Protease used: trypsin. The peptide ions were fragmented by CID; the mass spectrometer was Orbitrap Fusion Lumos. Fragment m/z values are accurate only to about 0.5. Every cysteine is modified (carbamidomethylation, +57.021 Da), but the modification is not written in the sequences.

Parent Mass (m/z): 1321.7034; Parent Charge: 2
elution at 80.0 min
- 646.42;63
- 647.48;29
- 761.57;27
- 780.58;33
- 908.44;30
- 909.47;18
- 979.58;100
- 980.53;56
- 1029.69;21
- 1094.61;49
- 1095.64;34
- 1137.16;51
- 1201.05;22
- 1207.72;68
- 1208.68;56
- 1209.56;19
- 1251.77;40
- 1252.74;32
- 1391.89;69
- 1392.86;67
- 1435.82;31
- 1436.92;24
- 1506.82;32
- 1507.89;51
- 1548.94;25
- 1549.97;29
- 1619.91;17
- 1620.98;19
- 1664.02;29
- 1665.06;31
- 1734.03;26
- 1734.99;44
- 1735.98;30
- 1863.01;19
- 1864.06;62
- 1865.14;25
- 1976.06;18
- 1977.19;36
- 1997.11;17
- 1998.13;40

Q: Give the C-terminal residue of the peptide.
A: Arginine, symbol R.

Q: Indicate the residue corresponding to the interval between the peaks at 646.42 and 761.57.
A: The interval measures 115.15 and matches aspartate (D), residue mass 115.03.

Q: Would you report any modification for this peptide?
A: None to report.

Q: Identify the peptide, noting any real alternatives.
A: LEKPQAIENLDAIIDAFDAVMVAR
Chance of being right: 0.99
Alternative assignments: none found

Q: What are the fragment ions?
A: y6 (646.42); y7 (761.57); y8 (908.44); y9 (979.58); y10 (1094.61); y11 (1207.72); y13 (1391.89); y14 (1506.82); y15 (1619.91); y16 (1734.03); y17 (1863.01); y18 (1976.06); y22^2 (1201.05); b7 (780.58); b11 (1251.77); b13 (1435.82); b14 (1548.94); b15 (1664.02); b16 (1734.99); b18 (1997.11); b17-H2O (1864.06); y6+i (647.48); y8+i (909.47); y9+i (980.53); y10+i (1095.64); y11+i (1208.68); b11+i (1252.74); y13+i (1392.86); b13+i (1436.92); b14+i (1549.97); y15+i (1620.98); b15+i (1665.06); b16+i (1735.98); b17-H2O+i (1865.14)

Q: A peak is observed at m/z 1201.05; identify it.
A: For m/z 1201.05, the assignment is y22^2: the last 22 residues (KPQAIENLDAIIDAFDAVMVAR), charge 2+.

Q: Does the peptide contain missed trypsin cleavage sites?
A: It has none.

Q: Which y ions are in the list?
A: y6, y7, y8, y9, y10, y11, y13, y14, y15, y16, y17, y18 and y22.